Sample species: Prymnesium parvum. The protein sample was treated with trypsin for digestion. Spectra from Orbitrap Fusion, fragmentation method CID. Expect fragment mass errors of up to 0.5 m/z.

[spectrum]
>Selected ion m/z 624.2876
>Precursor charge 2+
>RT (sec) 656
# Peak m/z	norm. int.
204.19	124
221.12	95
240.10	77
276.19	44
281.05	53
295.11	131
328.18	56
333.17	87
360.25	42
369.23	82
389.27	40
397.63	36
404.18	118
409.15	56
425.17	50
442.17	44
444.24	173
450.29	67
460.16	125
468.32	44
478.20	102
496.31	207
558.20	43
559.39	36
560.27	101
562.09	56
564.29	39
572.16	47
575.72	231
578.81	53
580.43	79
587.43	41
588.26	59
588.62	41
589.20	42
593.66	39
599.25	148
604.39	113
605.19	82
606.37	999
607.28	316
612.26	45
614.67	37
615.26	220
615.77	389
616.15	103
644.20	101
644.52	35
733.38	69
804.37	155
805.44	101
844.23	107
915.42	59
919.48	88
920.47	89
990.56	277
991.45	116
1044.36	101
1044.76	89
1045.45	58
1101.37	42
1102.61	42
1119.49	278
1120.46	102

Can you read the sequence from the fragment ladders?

The precursor sits at m/z 624.2876 with charge 2+, so the neutral mass is 1246.561 Da.

Start at 19.018 (water plus a proton) and follow the y series from the C-terminus:
y2 204.19: +185.17 = possibly A + N, or G + K/Q
y3 333.17: +128.98 = E
y4 404.18: +71.01 = A
y6 604.39: +200.21 = possibly A + E, or L/I + S, or T + V
y7 733.38: +128.99 = E
y8 804.37: +70.99 = A
y9 919.48: +115.11 = D
y10 990.56: +71.08 = A
y11 1119.49: +128.93 = E
What remains between the final y ion and the whole peptide (MH+)? 128.08 = K/Q

b ladder, starting at 1.007 for a proton, read from the N-terminus:
b? 444.24: +443.23 = a gap (residues unknown)
b? 644.20: +199.96 = possibly A + E, or L/I + S, or T + V
b? 844.23: +200.03 = possibly A + E, or L/I + S, or T + V
b? 915.42: +71.19 = A
b? 1044.36: +128.94 = E
Mass difference, last b ion to MH+ minus H2O: 185.20 = possibly A + N, or G + K/Q

Together the steps give (K/Q)EADAE<200.03>AE<185.17>, with each open stretch written as its mass.

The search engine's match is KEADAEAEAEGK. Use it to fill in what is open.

200.03: AE, 200.080 by calculation
185.17: GK, 185.116 by calculation
The whole peptide comes to 1246.568 Da, against 1246.561 measured.

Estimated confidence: 99%
Peak labels: 615.77: precursor-H2O 2+ | 1119.49: y11 | 990.56: y10 | 444.24: b4 | 804.37: y8 | 460.16: y9 2+ | 204.19: y2 | 404.18: y4 | 991.45: y10 iso1 | 604.39: y6 | 844.23: b8 | 1120.46: y11 iso1 | 560.27: y11 2+ | 1044.36: b10 | 644.20: b6 | 805.44: y8 iso1 | 919.48: y9 | 333.17: y3 | 240.10: b2-H2O | 733.38: y7 | 915.42: b9